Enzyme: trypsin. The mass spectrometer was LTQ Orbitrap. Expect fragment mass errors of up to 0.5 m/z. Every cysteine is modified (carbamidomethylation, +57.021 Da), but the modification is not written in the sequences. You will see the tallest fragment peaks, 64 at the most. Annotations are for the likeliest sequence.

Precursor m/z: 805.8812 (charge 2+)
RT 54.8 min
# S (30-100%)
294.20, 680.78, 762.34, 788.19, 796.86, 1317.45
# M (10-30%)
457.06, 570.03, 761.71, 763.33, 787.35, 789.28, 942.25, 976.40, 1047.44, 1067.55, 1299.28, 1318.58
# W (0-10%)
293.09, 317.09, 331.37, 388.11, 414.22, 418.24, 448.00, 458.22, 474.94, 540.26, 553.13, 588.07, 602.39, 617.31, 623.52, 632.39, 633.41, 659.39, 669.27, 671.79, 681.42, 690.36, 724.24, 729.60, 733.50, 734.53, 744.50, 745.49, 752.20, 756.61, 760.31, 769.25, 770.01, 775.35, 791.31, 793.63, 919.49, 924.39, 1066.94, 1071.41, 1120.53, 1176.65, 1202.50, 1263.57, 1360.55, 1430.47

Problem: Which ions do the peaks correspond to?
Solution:
294.20  y(2)
540.26  y(4)
669.27  y(5)
919.49  y(7)
976.40  y(8)
1047.44  y(9)
1263.57  y(11)
632.39  y(11)(2+)
1360.55  y(12)
680.78  y(12)(2+)
724.24  y(13)(2+)
942.25  b(9)
1071.41  b(10)
1202.50  b(11)
1317.45  b(12)
1430.47  b(13)
617.31  b(6)-18
787.35  b(8)-18
924.39  b(9)-18
796.86  p-18(2+)
1318.58  b(12) iso1

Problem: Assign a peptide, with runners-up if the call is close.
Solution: YSPSEAGLHEMDIR[Label:13C(6)]
P(correct): 0.99

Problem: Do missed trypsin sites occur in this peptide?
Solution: None present.

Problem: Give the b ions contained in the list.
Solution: b9, b10, b11, b12 and b13.

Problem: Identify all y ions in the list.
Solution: y2, y4, y5, y7, y8, y9, y11, y12 and y13.